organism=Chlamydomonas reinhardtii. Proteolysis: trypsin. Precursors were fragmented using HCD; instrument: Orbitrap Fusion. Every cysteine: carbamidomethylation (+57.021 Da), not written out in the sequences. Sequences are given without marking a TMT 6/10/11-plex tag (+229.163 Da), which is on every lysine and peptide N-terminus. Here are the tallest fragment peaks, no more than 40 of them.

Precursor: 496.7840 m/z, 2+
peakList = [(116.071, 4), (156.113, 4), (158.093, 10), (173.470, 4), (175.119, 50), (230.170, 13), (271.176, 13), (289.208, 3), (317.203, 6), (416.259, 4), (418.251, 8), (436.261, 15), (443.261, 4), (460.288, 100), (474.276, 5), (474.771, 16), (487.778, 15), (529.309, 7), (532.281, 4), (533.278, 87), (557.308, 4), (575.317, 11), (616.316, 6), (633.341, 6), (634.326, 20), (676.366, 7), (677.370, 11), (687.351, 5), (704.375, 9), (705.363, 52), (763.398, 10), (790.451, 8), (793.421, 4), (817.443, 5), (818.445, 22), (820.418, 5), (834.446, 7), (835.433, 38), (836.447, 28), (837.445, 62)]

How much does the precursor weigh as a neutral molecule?
991.553 Da, calculated as (m/z − 1.00728) × 2.

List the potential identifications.
STESAIR
P(correct): 99%
Competing matches: none close

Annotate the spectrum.
705.363 [b5], 175.119 [y1], 818.445 [b6], 634.326 [b4], 487.778 [parent-H2O^2+], 230.170 [cleaved tag], 271.176 [y2-NH3], 677.370 [a5], 575.317 [y5], 158.093 [y1-NH3], 790.451 [a6], 418.251 [b2], 676.366 [y6], 616.316 [b4-H2O], 317.203 [b1], 687.351 [b5-H2O], 557.308 [y5-H2O], 289.208 [a1]

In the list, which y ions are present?
y1, y5 and y6.

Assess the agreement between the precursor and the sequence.
From the calculated m/z, 496.7823, an error of +3.4 ppm follows.

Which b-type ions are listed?
b1, b2, b4, b5 and b6.